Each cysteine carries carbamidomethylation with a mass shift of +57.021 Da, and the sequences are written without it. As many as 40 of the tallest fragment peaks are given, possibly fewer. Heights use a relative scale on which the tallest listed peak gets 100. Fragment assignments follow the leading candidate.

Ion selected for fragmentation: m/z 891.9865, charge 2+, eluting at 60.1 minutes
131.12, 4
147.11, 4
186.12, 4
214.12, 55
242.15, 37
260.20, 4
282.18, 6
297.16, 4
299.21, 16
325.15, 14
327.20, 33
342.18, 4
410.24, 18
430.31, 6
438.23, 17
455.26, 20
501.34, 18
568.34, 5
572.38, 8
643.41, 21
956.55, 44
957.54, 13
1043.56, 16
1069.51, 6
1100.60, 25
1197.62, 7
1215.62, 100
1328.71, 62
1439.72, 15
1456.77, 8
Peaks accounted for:
mz,ion
147.11,y(1)+
260.20,y(2)+
430.31,y(4)+
501.34,y(5)+
572.38,y(6)+
643.41,y(7)+
956.55,y(10)+
1043.56,y(11)+
1100.60,y(12)+
1215.62,y(13)+
1328.71,y(14)+
1456.77,y(15)+
327.20,b(4)+
455.26,b(5)+
568.34,b(6)+
1197.62,y(13)-H2O+
1439.72,y(15)-NH3+
438.23,b(5)-NH3+
186.12,a(3)+
299.21,a(4)+
242.15,int LQ
Top hit: GGVLQIN[+0.9840]GSPTDAAAGLIK
Posterior probability: 99%
Other possibilities: none
Chemical formula: C77H131N21O27
Theoretical neutral mass: 1781.9523 Da
Error: +3.4 ppm
Bond coverage: 12 of 18
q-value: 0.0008

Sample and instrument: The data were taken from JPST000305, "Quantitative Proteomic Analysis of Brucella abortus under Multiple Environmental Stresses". The material is from Brucella abortus. Sample conditions: strain: 104-M; material: cells. Enzyme: trypsin. The measurements were made on Q Exactive.